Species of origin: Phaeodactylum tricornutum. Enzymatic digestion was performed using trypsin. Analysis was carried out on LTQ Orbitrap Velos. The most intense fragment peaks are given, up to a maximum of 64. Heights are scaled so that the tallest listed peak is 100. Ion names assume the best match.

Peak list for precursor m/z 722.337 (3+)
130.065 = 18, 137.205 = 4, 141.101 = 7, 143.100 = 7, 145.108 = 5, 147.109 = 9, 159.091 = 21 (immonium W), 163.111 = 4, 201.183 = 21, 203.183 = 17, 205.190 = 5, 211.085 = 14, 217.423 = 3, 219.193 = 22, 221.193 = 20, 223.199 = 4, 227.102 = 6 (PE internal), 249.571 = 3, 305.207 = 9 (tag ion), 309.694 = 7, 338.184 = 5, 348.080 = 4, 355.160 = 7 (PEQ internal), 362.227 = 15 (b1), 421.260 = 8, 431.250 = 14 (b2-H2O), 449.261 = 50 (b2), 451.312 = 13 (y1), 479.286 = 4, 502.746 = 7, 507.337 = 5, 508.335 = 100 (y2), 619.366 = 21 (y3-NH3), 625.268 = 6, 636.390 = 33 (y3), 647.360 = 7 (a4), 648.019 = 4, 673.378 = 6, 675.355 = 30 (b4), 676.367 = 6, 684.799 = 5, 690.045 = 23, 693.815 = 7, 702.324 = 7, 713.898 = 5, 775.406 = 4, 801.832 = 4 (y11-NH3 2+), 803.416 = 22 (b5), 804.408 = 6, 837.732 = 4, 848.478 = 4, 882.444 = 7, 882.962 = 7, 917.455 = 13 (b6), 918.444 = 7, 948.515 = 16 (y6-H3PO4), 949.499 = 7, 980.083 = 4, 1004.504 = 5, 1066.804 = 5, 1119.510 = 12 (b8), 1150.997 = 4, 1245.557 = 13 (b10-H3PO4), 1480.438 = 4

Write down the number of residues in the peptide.
Residues: 14.

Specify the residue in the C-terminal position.
K, that is, lysine.

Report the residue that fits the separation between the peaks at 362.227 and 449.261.
The separation is 87.034, consistent with serine (S) at residue mass 87.032.

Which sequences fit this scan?
[iTRAQ8plex]-GSPEQNSDGS[Phospho]WQGK[iTRAQ8plex]
Posterior probability: 99%

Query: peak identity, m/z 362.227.
The peak at m/z 362.227 is b1: the first residue (G), charge 1+.

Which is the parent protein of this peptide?
Uncharacterized protein (PTTT1_LOCUS43344, A0A8J9X5W5), residues 123 to 136.

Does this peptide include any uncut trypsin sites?
No missed cleavages.